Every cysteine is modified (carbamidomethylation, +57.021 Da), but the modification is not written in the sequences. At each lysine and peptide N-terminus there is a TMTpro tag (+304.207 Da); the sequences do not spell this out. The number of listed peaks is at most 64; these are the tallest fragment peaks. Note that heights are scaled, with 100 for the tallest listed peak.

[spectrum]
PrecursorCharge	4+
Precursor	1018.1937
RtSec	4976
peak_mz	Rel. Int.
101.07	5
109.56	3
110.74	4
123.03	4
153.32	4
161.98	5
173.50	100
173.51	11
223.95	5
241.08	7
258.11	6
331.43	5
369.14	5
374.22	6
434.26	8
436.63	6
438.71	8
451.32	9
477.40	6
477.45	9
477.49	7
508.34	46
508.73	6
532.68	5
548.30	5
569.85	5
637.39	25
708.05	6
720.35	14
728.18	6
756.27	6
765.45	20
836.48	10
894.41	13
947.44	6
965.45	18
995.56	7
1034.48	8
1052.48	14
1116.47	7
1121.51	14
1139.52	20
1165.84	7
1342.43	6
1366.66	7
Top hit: EGGGDSSASSPTEEEQEQGEMSACSDEGTAQEGK
Assignment confidence: 0.90
Formula: C147[13C]14H255N41[15N]4O73S2
Theoretical neutral mass: 4068.7417 Da
Mass error: +1.0 ppm
Share of listed intensity explained: 49%
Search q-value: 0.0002
Source protein: MARCKS-related protein (Marcksl1, P28667)
Position in protein: 111-144
Neutral mass: 4068.746 Da
Peaks accounted for: 101.07 Q immonium; 258.11 internal EQ; 374.22 y4-H2O++; 434.26 b1; 451.32 y1; 508.34 y2; 548.30 b3; 637.39 y3; 720.35 b5; 765.45 y4; 836.48 y5; 894.41 b7; 947.44 b8-H2O; 965.45 b8; 1034.48 b9-H2O; 1052.48 b9; 1121.51 b10-H2O; 1139.52 b10

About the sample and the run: The sample analysed here came from Mus musculus. Proteins were cut into peptides with trypsin. Fragment spectra were generated by HCD and measured on Orbitrap Fusion.